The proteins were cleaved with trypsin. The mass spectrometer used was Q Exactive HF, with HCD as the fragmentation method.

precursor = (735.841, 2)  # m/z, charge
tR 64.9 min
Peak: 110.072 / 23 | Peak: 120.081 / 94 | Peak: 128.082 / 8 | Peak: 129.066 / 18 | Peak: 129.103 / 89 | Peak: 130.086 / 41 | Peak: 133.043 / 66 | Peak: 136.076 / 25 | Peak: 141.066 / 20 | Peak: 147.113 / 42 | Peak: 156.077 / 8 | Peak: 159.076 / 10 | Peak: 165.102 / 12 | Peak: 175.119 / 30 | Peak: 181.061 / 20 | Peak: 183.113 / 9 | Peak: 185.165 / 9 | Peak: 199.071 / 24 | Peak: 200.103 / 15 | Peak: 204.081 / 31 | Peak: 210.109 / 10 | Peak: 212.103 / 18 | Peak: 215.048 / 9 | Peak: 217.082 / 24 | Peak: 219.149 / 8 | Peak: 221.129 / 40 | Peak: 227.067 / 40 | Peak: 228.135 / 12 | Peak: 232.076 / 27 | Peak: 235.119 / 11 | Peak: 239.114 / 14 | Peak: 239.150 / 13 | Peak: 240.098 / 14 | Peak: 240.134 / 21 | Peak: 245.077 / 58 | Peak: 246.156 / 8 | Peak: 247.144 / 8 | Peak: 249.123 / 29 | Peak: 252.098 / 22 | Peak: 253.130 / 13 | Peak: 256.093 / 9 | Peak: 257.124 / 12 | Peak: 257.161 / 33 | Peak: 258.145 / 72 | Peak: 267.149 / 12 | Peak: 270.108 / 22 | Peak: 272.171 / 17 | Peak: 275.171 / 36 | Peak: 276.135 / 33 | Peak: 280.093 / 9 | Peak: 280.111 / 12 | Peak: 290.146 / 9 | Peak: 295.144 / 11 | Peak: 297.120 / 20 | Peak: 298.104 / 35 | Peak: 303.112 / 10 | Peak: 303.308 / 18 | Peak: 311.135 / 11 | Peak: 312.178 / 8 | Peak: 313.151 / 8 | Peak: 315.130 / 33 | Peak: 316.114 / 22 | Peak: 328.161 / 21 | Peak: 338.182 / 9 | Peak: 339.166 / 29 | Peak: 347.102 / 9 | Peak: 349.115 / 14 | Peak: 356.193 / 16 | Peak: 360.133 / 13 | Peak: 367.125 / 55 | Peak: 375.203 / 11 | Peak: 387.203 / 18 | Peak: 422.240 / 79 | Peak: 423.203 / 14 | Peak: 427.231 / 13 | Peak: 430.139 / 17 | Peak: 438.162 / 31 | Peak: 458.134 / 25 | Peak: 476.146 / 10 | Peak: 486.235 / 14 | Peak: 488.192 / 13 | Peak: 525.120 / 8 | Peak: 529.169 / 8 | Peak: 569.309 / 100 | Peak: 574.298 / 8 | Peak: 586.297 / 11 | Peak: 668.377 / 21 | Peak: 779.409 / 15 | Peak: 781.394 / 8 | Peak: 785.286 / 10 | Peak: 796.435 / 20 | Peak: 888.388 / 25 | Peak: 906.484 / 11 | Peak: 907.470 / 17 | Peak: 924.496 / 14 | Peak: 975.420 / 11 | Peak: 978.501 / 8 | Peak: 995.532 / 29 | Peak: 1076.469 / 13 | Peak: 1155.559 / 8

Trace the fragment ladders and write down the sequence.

The precursor sits at m/z 735.841 with charge 2+, so the neutral mass is 1469.667 Da.

In the y series, reading runs from the C-terminus and begins at water plus a proton (19.018):
y1 147.113: +128.095 = K
y2 275.171: +128.058 = Q
y3 422.240: +147.069 = F
y4 569.309: +147.069 = F
y5 668.377: +99.068 = V
y6 796.435: +128.058 = Q
y7 924.496: +128.061 = Q
y8 995.532: +71.036 = A
y9 1155.559: +160.027 = C(+57.02)
Step from the final y ion to the whole peptide (MH+): 315.12 = perhaps E + W (order unknown)

Starting from a proton (1.007), the b series reads from the N-terminus:
b2 245.077: +244.070 = perhaps D + E, or M(+15.99) + P (order unknown)
b3 316.114: +71.037 = A
b4 476.146: +160.032 = C(+57.02)

What the steps support is [gap 244.070]AC(+57.02)AQQVFFQK; they leave the rest open.

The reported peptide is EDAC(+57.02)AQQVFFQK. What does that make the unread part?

The gap of 244.070 is ED, calculated 244.070.
Calculated mass 1469.661 Da; observed 1469.667 Da.

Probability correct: 99%
Identified fragments:
147.113 y1+
275.171 y2+
422.240 y3+
569.309 y4+
668.377 y5+
796.435 y6+
924.496 y7+
995.532 y8+
1155.559 y9+
245.077 b2+
316.114 b3+
476.146 b4+
129.103 y1-H2O+
130.086 y1-NH3+
257.161 y2-H2O+
258.145 y2-NH3+
779.409 y6-NH3+
907.470 y7-NH3+
978.501 y8-NH3+
227.067 b2-H2O+
298.104 b3-H2O+
458.134 b4-H2O+
529.169 b5-H2O+
785.286 b7-H2O+
217.082 a2+
303.112 AC(+57.02)A internal
328.161 AQQ internal
347.102 DAC(+57.02) internal
356.193 QQV internal
360.133 C(+57.02)AQ internal
375.203 QVF internal
423.203 FFQ internal
427.231 AQQV internal
488.192 C(+57.02)AQQ internal
120.081 F immonium
133.043 C(cam) immonium